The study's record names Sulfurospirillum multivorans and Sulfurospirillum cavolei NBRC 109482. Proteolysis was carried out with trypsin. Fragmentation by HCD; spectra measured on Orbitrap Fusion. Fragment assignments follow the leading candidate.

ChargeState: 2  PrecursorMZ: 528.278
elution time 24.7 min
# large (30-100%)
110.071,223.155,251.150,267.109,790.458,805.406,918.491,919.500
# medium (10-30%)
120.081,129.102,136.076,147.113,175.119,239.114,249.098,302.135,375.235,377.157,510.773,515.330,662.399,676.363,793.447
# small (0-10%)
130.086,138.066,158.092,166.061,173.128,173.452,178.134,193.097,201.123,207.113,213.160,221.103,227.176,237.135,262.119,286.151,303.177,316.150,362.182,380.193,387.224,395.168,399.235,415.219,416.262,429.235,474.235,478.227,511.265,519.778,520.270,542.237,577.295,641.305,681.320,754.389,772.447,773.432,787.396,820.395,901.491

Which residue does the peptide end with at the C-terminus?
It is arginine (R).

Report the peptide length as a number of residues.
9 residues long.

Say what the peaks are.
175.119 [y_1]; 375.235 [y_3]; 577.295 [y_5]; 676.363 [y_6]; 805.406 [y_7]; 918.491 [y_8]; 251.150 [b_2]; 380.193 [b_3]; 681.320 [b_6]; 158.092 [y_1-NH3]; 787.396 [y_7-H2O]; 362.182 [b_3-H2O]; 223.155 [a_2]; 302.135 [int VSD]; 316.150 [int EVS]; 415.219 [int VSDI]; 429.235 [int IEVS]; 110.071 [imm H]

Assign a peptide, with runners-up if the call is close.
- HIEVSDISR (prob. 85%)
- HLEVSDISR (prob. 15%)
Mass alone cannot separate the I and L versions.